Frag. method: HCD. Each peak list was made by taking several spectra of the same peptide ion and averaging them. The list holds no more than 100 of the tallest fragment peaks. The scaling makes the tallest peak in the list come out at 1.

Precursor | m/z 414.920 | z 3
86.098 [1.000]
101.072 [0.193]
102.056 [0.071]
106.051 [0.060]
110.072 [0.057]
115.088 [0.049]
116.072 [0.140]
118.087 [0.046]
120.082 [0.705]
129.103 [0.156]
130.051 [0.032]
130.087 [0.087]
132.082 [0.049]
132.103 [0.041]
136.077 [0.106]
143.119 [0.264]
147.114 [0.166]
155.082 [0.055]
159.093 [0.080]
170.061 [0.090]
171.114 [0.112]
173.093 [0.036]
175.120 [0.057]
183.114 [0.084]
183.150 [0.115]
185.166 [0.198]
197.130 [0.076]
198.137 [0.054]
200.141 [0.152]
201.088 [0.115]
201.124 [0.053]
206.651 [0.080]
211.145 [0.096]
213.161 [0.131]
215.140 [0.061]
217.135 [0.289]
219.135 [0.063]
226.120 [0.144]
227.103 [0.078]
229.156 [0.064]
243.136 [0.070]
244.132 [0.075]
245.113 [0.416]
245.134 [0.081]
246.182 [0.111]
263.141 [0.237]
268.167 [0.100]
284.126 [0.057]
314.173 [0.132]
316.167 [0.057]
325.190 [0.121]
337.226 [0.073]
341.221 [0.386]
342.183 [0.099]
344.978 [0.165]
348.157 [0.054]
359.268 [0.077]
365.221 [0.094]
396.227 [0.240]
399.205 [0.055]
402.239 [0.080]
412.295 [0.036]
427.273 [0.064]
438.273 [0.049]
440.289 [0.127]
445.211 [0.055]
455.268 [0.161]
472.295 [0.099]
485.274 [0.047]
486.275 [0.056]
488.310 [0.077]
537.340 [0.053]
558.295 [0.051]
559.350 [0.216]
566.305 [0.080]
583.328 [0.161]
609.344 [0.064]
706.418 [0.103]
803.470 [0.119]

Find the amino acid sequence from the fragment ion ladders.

Neutral mass 1241.738 Da (precursor m/z 414.920, 3+).

y ladder, starting at 19.018 for water plus a proton, read from the C-terminus:
y1 147.114: +128.096 = K
y2 246.182: +99.068 = V
y3 359.268: +113.086 = L/I
y4 488.310: +129.042 = E
y5 559.350: +71.040 = A
y6 706.418: +147.068 = F
y7 803.470: +97.052 = P
The gap from the last y ion to the whole peptide (MH+) is 439.28, which corresponds to a stretch of undetermined residues

Reading from the N-terminal end, the b series starts at a proton (1.007):
b2 213.161: +212.154 = a gap that may be L/I + V (this step gives no order)
b3 341.221: +128.060 = Q
b4 440.289: +99.068 = V
b5 537.340: +97.051 = P

Together the steps give [212.154 Da]QVPFAELVK, with each open stretch written as its mass. Each L may be isoleucine.

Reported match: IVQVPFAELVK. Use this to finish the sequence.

- IV: calculated 212.152, observed 212.154
Calculated mass 1241.738 Da; observed 1241.738 Da.

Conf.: 0.99
Matched peaks: 86.098 [immonium L/I], 101.072 [immonium Q], 102.056 [immonium E], 120.082 [immonium F], 129.103 [y1-18], 130.087 [y1-17], 147.114 [y1], 185.166 [a2], 213.161 [b2], 229.156 [y2-17], 246.182 [y2], 314.173 [int(AEL)], 316.167 [int(PFA)], 325.190 [int(QVP)], 341.221 [b3], 348.157 [int(FAE)], 359.268 [y3], 402.239 [y7^2], 412.295 [a4], 440.289 [b4], 445.211 [int(PFAE)], 488.310 [y4], 537.340 [b5], 558.295 [int(PFAEL)], 559.350 [y5], 706.418 [y6], 803.470 [y7]